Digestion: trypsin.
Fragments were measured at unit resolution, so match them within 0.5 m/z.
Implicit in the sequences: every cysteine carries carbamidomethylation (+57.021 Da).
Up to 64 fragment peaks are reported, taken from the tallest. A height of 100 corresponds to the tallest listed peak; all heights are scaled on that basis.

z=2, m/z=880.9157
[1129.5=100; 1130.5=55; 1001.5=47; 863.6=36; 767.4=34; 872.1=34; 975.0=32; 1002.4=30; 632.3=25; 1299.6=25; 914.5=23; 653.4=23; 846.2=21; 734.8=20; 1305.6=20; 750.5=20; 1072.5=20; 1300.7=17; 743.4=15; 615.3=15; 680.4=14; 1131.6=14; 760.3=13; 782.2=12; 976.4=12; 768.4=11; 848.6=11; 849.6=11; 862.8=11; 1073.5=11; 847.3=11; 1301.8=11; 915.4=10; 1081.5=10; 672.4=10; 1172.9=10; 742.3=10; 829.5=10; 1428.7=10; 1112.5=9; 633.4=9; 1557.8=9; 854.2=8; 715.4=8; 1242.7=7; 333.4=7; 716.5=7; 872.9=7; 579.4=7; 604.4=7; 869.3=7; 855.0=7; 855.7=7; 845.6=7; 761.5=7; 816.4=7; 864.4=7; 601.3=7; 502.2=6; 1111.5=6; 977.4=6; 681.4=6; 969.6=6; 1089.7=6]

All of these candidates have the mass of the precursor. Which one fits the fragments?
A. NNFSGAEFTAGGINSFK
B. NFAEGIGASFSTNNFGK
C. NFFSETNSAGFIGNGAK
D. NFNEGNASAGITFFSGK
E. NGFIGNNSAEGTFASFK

Chosen: B (NFAEGIGASFSTNNFGK).

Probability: 0.99
Peak annotations: 502.2 [b5-NH3], 579.4 [y5], 604.4 [a6], 615.3 [b6-NH3], 632.3 [b6], 633.4 [b6 M+1], 672.4 [b7-NH3], 680.4 [y6], 681.4 [y6 M+1], 742.3 [b8-H2O], 743.4 [b8-NH3], 750.5 [y15²⁺], 760.3 [b8], 761.5 [b8 M+1], 767.4 [y7], 768.4 [y7 M+1], 829.5 [b9-H2O], 872.1 [p-H2O²⁺], 914.5 [y8], 915.4 [y8 M+1], 976.4 [b10-H2O], 1001.5 [y9], 1002.4 [y9 M+1], 1072.5 [y10], 1073.5 [y10 M+1], 1081.5 [b11], 1111.5 [y11-H2O], 1112.5 [y11-NH3], 1129.5 [y11], 1130.5 [y11 M+1], 1242.7 [y12], 1299.6 [y13], 1300.7 [y13 M+1], 1428.7 [y14], 1557.8 [b15]